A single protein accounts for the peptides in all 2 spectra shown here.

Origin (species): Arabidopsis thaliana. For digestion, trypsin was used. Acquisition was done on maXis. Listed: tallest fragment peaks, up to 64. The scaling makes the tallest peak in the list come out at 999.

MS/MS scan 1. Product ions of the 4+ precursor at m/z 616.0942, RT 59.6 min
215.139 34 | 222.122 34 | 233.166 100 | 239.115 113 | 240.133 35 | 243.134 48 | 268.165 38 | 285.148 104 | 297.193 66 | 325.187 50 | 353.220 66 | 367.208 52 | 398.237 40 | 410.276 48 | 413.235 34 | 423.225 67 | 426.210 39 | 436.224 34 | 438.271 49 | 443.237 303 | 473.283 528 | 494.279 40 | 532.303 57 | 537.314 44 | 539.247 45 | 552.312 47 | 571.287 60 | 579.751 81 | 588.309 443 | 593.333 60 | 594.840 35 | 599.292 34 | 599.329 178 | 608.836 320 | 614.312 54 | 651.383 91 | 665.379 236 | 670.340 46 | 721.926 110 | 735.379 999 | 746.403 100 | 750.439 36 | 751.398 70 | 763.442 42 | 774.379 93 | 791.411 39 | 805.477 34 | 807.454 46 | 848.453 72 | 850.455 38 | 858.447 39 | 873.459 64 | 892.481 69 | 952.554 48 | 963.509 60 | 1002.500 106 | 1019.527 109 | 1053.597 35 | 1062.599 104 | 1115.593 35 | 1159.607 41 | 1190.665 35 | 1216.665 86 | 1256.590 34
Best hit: THKPLSVELGPGILGNIFDGIQR
Probability correct: 99%
Annotated peaks: 473.283 -> y4 | 588.309 -> y5 | 735.379 -> y6 | 848.453 -> y7 | 1019.527 -> y9 | 239.115 -> b2 | 367.208 -> b3 | 763.442 -> b7 | 892.481 -> b8 | 1062.599 -> b10 | 1216.665 -> b12 | 608.836 -> b12²⁺ | 665.379 -> b13²⁺ | 721.926 -> b14²⁺ | 750.439 -> b15²⁺ | 807.454 -> b16²⁺ | 571.287 -> y5-NH3 | 1002.500 -> y9-NH3 | 1115.593 -> y10-NH3 | 494.279 -> b9-H2O²⁺ | 215.139 -> int EL-CO | 243.134 -> int EL | 268.165 -> int LGP | 325.187 -> int LGPG | 398.237 -> int ILGN | 438.271 -> int PGILG | 552.312 -> int PGILGN

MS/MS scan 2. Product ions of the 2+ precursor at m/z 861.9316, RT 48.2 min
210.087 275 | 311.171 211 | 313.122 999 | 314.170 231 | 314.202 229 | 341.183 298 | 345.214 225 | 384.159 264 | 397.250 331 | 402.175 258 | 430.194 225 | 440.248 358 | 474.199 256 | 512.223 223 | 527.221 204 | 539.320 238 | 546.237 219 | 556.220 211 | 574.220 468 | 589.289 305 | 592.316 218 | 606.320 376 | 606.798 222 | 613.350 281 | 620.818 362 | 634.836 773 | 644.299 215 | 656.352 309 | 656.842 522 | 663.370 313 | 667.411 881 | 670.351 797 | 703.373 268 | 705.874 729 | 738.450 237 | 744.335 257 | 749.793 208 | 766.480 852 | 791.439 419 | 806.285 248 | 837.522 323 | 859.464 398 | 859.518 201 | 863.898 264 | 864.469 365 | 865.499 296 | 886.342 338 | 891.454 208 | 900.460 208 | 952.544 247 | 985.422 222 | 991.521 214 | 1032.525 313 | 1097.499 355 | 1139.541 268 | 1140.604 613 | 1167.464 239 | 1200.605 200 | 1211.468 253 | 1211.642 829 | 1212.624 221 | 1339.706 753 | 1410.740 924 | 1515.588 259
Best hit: KVSGPVVVADGMAGAAMY
Probability correct: 99%
Annotated peaks: 313.122 -> y2 | 384.159 -> y3 | 512.223 -> y5 | 886.342 -> y9 | 667.411 -> b7 | 766.480 -> b8 | 837.522 -> b9 | 952.544 -> b10 | 1140.604 -> b12 | 1211.642 -> b13 | 606.320 -> b13²⁺ | 634.836 -> b14²⁺ | 1339.706 -> b15 | 670.351 -> b15²⁺ | 1410.740 -> b16 | 705.874 -> b16²⁺ | 341.183 -> int VSGP

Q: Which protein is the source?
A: V-type proton ATPase catalytic subunit A (VHA-A, O23654).

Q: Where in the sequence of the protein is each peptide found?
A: KVSGPVVVADGMAGAAMY (26-43), THKPLSVELGPGILGNIFDGIQR (85-107).

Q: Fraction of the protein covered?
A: They cover 41 of 623 residues (7%).